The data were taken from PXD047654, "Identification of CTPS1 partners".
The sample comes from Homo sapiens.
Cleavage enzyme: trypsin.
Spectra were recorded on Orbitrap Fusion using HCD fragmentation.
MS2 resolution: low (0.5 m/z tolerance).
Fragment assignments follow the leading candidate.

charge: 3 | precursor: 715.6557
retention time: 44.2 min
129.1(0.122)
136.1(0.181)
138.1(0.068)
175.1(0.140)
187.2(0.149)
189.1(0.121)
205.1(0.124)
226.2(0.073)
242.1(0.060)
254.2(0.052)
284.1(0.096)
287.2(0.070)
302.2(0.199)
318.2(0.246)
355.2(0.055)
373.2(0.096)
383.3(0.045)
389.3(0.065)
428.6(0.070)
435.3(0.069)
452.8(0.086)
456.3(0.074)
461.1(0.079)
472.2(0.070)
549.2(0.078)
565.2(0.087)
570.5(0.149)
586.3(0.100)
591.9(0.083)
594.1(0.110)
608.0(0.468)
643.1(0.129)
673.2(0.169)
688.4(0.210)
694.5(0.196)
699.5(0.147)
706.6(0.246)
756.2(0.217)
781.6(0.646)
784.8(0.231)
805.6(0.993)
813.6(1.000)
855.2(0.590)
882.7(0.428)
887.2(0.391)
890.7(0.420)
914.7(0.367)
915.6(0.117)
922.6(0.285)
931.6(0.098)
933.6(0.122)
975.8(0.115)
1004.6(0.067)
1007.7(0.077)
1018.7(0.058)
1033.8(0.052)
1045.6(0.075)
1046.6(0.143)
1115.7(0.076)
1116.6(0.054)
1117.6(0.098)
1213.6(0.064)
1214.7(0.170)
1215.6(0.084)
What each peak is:
| m/z | ion |
|---|---|
| 175.1 | y_1 |
| 226.2 | y_3^2+ |
| 699.5 | y_12^2+ |
| 756.2 | y_14^2+ |
| 784.8 | y_15^2+ |
| 813.6 | y_16^2+ |
| 887.2 | y_17^2+ |
| 922.6 | y_18^2+ |
| 1007.7 | y_20^2+ |
| 189.1 | b_2 |
| 302.2 | b_3 |
| 373.2 | b_4 |
| 287.2 | y_2-NH3 |
| 284.1 | b_3-H2O |
| 355.2 | b_4-H2O |
| 673.2 | b_8-H2O |
| 549.2 | a_6 |
| 591.9 | y_17^3+ or y_9^2+ |
Matches:
#1 MGLAM[Oxidation]GGGGGASFDRAIEM[Oxidation]ER (0.98)
Formula: C86H141N27O31S3
Calculated mass: 2143.9449 Da
Backbone bonds with an ion: 10 of 20
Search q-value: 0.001
Protein: Heterogeneous nuclear ribonucleoprotein M (HNRNPM, P52272)
Organism: Homo sapiens
Neutral mass: 2143.945 Da